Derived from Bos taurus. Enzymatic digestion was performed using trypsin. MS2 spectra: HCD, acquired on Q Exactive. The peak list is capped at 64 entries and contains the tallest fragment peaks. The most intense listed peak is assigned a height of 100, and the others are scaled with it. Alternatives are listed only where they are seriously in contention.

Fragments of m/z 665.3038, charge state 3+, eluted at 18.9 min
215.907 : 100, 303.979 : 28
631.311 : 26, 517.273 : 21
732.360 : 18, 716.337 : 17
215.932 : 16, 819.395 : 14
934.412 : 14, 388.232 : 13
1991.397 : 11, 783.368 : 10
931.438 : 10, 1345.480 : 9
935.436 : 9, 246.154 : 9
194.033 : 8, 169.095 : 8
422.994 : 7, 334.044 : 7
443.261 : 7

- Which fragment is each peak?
  y2+ +AR = 246.154; y4+ +AA = 388.232; y5+ +E = 517.273; y6+ +N = 631.311; y7+ +T = 732.360; y8+ +S = 819.395; y9+ +D = 934.412; b6+ = 716.337; b8+ +TN = 931.438

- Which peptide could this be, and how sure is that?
  1) KIEESETNEDSTNEAAAR (near certain)

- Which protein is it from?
  Oxidation resistance protein 1 (OXR1, A5PKL1), residues 631 to 648.

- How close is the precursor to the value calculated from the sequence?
  Compared with the calculated m/z (665.3030), the error amounts to +1.2 ppm.

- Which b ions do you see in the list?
  b6 and b8.